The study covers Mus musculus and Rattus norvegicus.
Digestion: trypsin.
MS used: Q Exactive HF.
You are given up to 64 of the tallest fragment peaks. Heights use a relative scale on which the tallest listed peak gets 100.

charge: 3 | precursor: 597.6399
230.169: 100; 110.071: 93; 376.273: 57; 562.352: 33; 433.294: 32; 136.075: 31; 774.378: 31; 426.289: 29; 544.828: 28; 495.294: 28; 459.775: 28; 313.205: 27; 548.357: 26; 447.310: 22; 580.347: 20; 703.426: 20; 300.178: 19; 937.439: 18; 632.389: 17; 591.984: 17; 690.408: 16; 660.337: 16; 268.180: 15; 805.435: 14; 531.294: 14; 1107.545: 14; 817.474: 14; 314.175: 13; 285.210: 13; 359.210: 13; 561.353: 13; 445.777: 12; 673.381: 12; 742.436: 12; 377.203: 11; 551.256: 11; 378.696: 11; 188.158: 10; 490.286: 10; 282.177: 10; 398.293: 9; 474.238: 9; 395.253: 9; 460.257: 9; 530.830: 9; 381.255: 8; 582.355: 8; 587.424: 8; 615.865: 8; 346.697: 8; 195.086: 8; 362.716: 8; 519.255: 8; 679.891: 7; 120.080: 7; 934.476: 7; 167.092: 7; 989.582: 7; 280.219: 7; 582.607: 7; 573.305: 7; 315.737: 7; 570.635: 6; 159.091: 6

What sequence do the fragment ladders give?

With a charge of 3+, the precursor at m/z 597.6399 amounts to 1789.898 Da as a neutral molecule.

y series, read from the C-terminus, starting from water plus a proton (19.018):
y1 376.273: +357.255 = K(+229.16)
y2 562.352: +186.079 = W
y3 690.408: +128.056 = Q
y4 805.435: +115.027 = D
y5 934.476: +129.041 = E
How far from the last y ion to MH+? 856.43 = an unassigned stretch

The b series is read from the N-terminus and starts from a proton (1.007):
b1 377.203: +376.196 = M(+15.99) with the terminal +229.16
b2 490.286: +113.083 = L/I

From b 490.286, y 934.476 and the neutral mass: 367.15 = an unassigned stretch

What the steps support is [+229.1629]-M[+15.9949]L<gap 367.15>EDQWK[+229.1629]; they leave the rest open. Any L could be I.

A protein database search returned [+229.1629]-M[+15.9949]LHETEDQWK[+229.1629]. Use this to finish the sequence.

HET weighs 367.149, for the gap of 367.15.
The whole peptide comes to 1789.907 Da, against 1789.898 measured.

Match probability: 99%
Matched peaks: y1 (376.273) | y2 (562.352) | y3 (690.408) | y4 (805.435) | y5 (934.476) | b1 (377.203) | b2 (490.286) | b3^2+ (314.175) | b4^2+ (378.696) | b7^2+ (551.256) | y3-NH3 (673.381) | b2-CH4SO (426.289) | imm. H (110.071) | imm. W (159.091) | whole tag (230.169)
Likely interfering peptide: [+229.1629]-K[+229.1629]AMEAVAAQGK[+229.1629]/3 at m/z 597.69, with y2 (433.294) | y3 (561.353) | y4 (632.389) | y5 (703.426) | b5 (989.582)